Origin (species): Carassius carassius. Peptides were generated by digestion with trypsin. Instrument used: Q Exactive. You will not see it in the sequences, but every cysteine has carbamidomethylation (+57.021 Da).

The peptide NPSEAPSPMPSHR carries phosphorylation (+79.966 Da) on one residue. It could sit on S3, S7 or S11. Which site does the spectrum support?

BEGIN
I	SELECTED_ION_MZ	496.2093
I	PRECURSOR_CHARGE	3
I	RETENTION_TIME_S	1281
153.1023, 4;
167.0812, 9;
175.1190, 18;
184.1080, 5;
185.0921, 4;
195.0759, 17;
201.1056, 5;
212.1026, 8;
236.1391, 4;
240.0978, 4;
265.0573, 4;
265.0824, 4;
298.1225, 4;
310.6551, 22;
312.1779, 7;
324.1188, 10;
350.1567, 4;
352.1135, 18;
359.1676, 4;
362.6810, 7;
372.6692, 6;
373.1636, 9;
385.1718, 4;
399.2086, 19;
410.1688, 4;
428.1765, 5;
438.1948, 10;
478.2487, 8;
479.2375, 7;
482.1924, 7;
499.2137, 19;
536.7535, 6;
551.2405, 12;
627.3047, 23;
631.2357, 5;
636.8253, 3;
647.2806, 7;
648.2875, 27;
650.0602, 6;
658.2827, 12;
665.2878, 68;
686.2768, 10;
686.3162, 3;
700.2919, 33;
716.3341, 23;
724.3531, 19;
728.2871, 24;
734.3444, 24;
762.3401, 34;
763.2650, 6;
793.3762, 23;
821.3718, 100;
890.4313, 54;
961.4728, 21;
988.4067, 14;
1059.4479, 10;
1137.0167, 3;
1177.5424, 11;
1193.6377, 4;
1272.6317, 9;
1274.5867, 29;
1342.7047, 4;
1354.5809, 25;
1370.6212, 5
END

S7 is the modified position, so the peptide reads NPSEAPS(+79.97)PMPSHR. Compatible with b(5) at 499.2137, y(8) at 988.4067 and y(9) at 1059.4479: S7. Not compatible: S3. Placement on S7 fits y(3) at 399.2086, y(5) at 627.3047 and y(6) at 724.3531; placement on S11 does not.

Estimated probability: 99%
Peak annotations: {"665.2878": "b(7)-98", "890.4313": "y(8)-98", "762.3401": "b(8)-98", "1274.5867": "y(12)-98", "793.3762": "y(7)-98", "627.3047": "y(5)", "961.4728": "y(9)-98", "399.2086": "y(3)", "499.2137": "b(5)", "724.3531": "y(6)", "175.1190": "y(1)", "195.0759": "b(2)-17", "988.4067": "y(8)", "1177.5424": "y(11)-98", "1059.4479": "y(9)", "167.0812": "int(PS-18)", "478.2487": "y(4)-18", "212.1026": "b(2)", "479.2375": "y(4)-17", "482.1924": "b(5)-17", "312.1779": "y(2)", "362.6810": "y(6)(2+)", "763.2650": "b(7)", "184.1080": "a(2)", "428.1765": "b(4)", "410.1688": "b(4)-18", "385.1718": "int(PSEA)", "265.0573": "int(PS(+79.97))", "185.0921": "int(PS)"}